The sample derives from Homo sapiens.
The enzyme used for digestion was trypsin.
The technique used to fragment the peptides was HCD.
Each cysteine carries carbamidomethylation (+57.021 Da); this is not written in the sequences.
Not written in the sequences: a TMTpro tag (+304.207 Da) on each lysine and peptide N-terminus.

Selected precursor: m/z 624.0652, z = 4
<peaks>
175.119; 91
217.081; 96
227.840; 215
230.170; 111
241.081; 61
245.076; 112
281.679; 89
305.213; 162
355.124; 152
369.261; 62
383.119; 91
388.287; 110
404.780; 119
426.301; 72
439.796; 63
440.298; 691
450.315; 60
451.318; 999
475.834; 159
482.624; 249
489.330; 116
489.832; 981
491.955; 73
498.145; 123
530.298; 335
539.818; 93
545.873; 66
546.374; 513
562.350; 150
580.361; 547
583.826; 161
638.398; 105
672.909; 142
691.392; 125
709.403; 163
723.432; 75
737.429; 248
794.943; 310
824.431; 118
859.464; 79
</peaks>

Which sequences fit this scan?
KAAVLS[Phospho]DS[Phospho]EDEEK [confident]

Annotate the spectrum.
y(1) 451.318, b(4)++ 489.832, b(3)++ 440.298, y(2) 580.361, b(5)++ 546.374, y(3) 709.403, cleaved tag 305.213, y(2)-H2O 562.350, y(3)-H2O 691.392, b(2)++ 404.780, y(4) 824.431, internal ED 245.076, b(7)-H3PO4++ 638.398, internal ED-CO 217.081, y(2)-H2O++ 281.679, b(1)++ 369.261

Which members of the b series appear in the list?
b1, b2, b3, b4 and b5.

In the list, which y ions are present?
y1, y2, y3 and y4.

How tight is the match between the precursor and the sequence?
Referenced to the computed m/z of 624.0640, the error is +1.9 ppm.

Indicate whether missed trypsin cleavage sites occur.
1 missed: after K1.